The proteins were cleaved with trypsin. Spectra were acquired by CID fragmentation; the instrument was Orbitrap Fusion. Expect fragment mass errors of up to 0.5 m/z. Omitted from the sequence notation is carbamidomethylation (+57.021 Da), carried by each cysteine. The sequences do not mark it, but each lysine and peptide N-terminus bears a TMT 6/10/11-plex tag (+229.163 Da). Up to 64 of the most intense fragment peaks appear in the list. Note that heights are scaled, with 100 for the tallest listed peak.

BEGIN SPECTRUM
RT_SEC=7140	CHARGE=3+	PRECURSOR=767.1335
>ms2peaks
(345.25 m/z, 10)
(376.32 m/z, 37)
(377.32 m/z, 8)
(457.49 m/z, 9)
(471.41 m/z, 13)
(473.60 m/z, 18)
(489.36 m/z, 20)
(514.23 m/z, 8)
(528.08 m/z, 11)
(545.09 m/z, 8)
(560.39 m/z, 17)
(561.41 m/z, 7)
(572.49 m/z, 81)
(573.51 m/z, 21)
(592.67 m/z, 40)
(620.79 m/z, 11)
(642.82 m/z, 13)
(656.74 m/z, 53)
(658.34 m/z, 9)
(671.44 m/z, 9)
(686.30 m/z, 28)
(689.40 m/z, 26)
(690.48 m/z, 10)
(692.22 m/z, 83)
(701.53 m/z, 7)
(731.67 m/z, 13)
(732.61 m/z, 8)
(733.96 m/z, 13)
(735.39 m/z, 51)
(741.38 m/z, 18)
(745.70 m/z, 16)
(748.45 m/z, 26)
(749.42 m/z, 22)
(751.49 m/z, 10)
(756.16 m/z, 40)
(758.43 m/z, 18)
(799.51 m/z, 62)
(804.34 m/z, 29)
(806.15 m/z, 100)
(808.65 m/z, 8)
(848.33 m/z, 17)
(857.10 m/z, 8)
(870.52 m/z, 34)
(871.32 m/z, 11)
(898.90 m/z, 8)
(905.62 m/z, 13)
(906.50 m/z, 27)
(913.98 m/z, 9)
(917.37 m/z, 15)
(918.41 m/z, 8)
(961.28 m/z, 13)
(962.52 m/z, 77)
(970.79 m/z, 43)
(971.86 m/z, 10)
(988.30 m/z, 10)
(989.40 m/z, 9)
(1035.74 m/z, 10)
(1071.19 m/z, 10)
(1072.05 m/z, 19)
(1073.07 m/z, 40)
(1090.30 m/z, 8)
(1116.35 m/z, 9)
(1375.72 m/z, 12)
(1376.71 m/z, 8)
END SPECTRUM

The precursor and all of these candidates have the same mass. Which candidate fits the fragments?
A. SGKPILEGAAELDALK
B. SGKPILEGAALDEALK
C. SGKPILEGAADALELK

B. Matched fragment ions of the b and y series: 17 for A, 21 for B and 15 for C.

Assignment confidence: 99%
Interpreted peaks:
345.25  y4^2
376.32  y1
377.32  y1+i
471.41  b5^2 or y2-H2O
489.36  y2
528.08  b6^2
560.39  y3
561.41  y3+i
592.67  b7^2
620.79  b8^2
642.82  y14^3
656.74  b9^2
689.40  y4
690.48  y4+i
692.22  b10^2
748.45  b11^2
804.34  y5
806.15  b12^2
870.52  b13^2
906.50  b14^2
917.37  y6
918.41  y6+i
962.52  b15^2